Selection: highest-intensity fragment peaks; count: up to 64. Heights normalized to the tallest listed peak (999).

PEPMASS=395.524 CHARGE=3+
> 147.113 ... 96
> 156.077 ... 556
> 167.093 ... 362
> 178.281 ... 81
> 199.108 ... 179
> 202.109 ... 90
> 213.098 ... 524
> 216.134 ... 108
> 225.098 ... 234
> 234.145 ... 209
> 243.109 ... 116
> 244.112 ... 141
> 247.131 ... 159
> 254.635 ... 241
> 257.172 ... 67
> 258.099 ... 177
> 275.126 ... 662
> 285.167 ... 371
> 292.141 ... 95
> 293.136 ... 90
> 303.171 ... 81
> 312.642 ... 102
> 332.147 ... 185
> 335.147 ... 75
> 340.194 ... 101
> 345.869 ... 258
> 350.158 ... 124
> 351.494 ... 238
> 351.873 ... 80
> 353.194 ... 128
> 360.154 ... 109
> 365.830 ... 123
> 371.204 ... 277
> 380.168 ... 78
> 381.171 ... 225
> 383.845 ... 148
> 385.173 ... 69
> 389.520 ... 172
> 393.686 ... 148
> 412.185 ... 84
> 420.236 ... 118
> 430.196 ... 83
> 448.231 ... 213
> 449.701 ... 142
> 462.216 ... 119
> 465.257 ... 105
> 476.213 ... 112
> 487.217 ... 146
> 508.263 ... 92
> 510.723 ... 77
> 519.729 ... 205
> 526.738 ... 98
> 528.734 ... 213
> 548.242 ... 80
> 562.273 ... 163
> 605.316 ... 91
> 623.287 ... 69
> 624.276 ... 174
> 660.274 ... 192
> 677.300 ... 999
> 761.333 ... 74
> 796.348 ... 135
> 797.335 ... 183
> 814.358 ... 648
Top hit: RQYNDHHSK (confidence 99%)
Mods: none | Chemical formula: C49H73N19O16 | Calculated mass: 1183.5483 Da | Cleavages seen: 7 of 8 | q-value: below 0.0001 | Stretches of unproven order: R1-Q2
Identified fragments:
> 147.113 ... 96 [y1]
> 156.077 ... 556 [?]
> 167.093 ... 362 [?]
> 178.281 ... 81 [?]
> 199.108 ... 179 [?]
> 202.109 ... 90 [?]
> 213.098 ... 524 [?]
> 216.134 ... 108 [y2-H2O]
> 225.098 ... 234 [int. HS]
> 234.145 ... 209 [y2]
> 243.109 ... 116 [?]
> 244.112 ... 141 [?]
> 247.131 ... 159 [int. HH-CO]
> 254.635 ... 241 [y4^2]
> 257.172 ... 67 [a2]
> 258.099 ... 177 [?]
> 275.126 ... 662 [int. HH]
> 285.167 ... 371 [b2]
> 292.141 ... 95 [?]
> 293.136 ... 90 [?]
> 303.171 ... 81 [?]
> 312.642 ... 102 [?]
> 332.147 ... 185 [?]
> 335.147 ... 75 [?]
> 340.194 ... 101 [?]
> 345.869 ... 258 [?]
> 350.158 ... 124 [?]
> 351.494 ... 238 [?]
> 351.873 ... 80 [?]
> 353.194 ... 128 [y3-H2O]
> 360.154 ... 109 [?]
> 365.830 ... 123 [?]
> 371.204 ... 277 [y3]
> 380.168 ... 78 [?]
> 381.171 ... 225 [?]
> 383.845 ... 148 [?]
> 385.173 ... 69 [?]
> 389.520 ... 172 [precursor-H2O^3]
> 393.686 ... 148 [?]
> 412.185 ... 84 [?]
> 420.236 ... 118 [a3]
> 430.196 ... 83 [?]
> 448.231 ... 213 [b3]
> 449.701 ... 142 [?]
> 462.216 ... 119 [?]
> 465.257 ... 105 [?]
> 476.213 ... 112 [b7^2]
> 487.217 ... 146 [?]
> 508.263 ... 92 [y4]
> 510.723 ... 77 [b8-H2O^2]
> 519.729 ... 205 [b8^2]
> 526.738 ... 98 [?]
> 528.734 ... 213 [?]
> 548.242 ... 80 [?]
> 562.273 ... 163 [b4]
> 605.316 ... 91 [?]
> 623.287 ... 69 [y5]
> 624.276 ... 174 [?]
> 660.274 ... 192 [b5-NH3]
> 677.300 ... 999 [b5]
> 761.333 ... 74 [?]
> 796.348 ... 135 [b6-H2O]
> 797.335 ... 183 [b6-NH3]
> 814.358 ... 648 [b6]

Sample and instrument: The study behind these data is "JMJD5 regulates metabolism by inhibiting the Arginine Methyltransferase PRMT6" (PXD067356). The study covers Homo sapiens and Mus musculus. The protease used was trypsin. Mass spectrometer: Orbitrap Fusion Lumos. Fragmentation method: HCD.